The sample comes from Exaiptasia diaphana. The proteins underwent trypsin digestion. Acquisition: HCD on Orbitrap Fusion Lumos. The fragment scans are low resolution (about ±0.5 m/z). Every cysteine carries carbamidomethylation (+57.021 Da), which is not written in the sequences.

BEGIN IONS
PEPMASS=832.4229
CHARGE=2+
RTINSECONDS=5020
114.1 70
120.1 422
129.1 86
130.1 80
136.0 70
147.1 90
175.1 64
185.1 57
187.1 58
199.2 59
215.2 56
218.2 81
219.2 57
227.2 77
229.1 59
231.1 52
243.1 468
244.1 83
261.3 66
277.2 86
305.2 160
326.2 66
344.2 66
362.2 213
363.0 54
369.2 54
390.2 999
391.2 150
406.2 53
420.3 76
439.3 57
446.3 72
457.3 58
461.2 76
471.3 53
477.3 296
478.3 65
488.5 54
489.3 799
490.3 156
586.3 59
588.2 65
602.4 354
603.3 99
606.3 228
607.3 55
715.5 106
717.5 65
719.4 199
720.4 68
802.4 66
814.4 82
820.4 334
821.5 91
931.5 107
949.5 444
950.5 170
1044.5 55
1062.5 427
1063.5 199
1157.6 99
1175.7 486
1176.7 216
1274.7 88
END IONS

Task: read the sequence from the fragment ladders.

The neutral mass is 1662.831 Da for the 2+ precursor at m/z 832.4229.

The y series goes from the C-terminus, and its starting value is water plus a proton (19.018):
y1 147.1: +128.1 = K/Q
y2 218.2: +71.1 = A
y3 305.2: +87.0 = S
y4 420.3: +115.1 = D
y5 477.3: +57.0 = G
y6 606.3: +129.0 = E
y7 719.4: +113.1 = L/I
y8 820.4: +101.0 = T
y9 949.5: +129.1 = E
y10 1062.5: +113.0 = L/I
y11 1175.7: +113.2 = L/I
y12 1274.7: +99.0 = V
From the last y ion to the whole peptide (MH+): 389.1 = a gap of unknown composition

The b-ion series, read from the N-terminus, with a start of 1.007 (one proton):
b1 114.1: +113.1 = maybe L/I
b2 243.1: +129.0 = E
b3 390.2: +147.1 = F
b4 489.3: +99.1 = V
b5 602.4: +113.1 = L/I
b6 715.5: +113.1 = L/I

Result: [113.1]EFVLLETLEGDSA(K/Q), incomplete where a mass is shown. Leu and Ile weigh the same, so both are written L.

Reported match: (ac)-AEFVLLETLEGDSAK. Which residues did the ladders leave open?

113.1 Da is (ac)-A, whose residues add up to 113.048.
Total: 1662.835 Da calculated, 1662.831 Da from the precursor.

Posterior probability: 0.99
Interpreted peaks: 147.1 y1, 218.2 y2, 305.2 y3, 420.3 y4, 477.3 y5, 606.3 y6, 719.4 y7, 820.4 y8, 949.5 y9, 1062.5 y10, 1175.7 y11, 1274.7 y12, 114.1 b1, 243.1 b2, 390.2 b3, 489.3 b4, 602.4 b5, 715.5 b6, 129.1 y1-H2O, 802.4 y8-H2O, 931.5 y9-H2O, 1044.5 y10-H2O, 1157.6 y11-H2O, 471.3 b4-H2O, 215.2 a2, 362.2 a3, 461.2 a4, 120.1 imm F, 391.2 b3 isotope, 478.3 y5 isotope, 490.3 b4 isotope, 603.3 b5 isotope, 607.3 y6 isotope, 720.4 y7 isotope, 821.5 y8 isotope, 950.5 y9 isotope, 1063.5 y10 isotope, 1176.7 y11 isotope